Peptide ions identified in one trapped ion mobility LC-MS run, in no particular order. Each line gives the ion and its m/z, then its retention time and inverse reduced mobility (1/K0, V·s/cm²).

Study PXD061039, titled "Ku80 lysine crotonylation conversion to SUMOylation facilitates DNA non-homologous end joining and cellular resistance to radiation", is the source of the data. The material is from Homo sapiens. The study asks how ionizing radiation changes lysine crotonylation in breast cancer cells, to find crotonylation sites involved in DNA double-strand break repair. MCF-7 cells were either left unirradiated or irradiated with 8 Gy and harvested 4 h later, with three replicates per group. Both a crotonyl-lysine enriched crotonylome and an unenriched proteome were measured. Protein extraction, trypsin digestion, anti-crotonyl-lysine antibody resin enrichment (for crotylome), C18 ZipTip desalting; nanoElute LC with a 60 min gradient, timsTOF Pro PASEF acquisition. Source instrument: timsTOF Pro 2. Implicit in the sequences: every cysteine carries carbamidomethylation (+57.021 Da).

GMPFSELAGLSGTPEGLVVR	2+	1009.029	77.1	1.215
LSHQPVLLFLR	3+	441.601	47.3	0.784
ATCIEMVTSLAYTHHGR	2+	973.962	34.1	1.222
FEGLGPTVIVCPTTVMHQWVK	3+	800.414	74.4	0.987
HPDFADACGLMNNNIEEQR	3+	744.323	39.0	0.894
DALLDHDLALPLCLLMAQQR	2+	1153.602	84.6	1.263
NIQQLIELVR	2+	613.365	66.3	0.945
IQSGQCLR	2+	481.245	3.6	0.815
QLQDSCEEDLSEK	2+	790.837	11.7	1.028
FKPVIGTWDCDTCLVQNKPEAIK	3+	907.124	46.3	1.069
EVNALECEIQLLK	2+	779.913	64.1	1.068
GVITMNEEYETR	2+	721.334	24.1	0.997
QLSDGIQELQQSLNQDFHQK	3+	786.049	61.3	0.991
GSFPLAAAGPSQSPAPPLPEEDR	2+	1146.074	52.0	1.271
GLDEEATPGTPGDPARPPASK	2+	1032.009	16.5	1.166
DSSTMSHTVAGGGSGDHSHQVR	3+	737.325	5.2	0.991
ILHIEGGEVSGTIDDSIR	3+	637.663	42.0	0.883
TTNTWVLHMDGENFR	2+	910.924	42.9	1.126
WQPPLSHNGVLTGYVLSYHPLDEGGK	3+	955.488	61.8	1.152
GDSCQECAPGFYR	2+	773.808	16.6	1.024
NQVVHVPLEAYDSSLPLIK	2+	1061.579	62.4	1.239
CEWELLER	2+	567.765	40.2	0.902
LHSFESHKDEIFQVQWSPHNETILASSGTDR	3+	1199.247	44.4	1.122
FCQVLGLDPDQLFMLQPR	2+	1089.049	83.2	1.234
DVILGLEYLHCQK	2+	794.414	50.9	1.127
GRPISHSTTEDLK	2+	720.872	0.2	0.986
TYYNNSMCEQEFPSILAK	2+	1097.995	53.9	1.210
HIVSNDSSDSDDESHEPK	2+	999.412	4.3	1.136
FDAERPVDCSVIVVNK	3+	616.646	34.1	0.861
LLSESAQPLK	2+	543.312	17.9	0.869
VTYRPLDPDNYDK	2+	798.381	22.7	1.049
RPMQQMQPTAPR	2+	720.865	7.0	0.990
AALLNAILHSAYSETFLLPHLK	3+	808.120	82.0	1.085
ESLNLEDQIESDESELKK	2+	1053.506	46.1	1.243
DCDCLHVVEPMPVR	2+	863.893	36.7	1.100
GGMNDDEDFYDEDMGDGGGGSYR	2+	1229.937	38.2	1.242
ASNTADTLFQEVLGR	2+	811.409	68.4	1.062
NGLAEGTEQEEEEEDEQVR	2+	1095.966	19.1	1.181
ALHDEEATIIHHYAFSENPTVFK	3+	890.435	45.6	1.024
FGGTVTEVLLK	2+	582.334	46.0	0.904
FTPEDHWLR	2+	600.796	25.8	0.916
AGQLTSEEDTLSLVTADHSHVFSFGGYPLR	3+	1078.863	69.9	1.156
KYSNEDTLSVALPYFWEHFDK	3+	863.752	73.1	1.096
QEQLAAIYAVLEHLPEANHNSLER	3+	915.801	74.4	1.036
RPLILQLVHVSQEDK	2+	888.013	39.6	1.137
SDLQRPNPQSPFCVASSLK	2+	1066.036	39.5	1.237
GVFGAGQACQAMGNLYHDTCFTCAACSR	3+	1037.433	56.0	1.067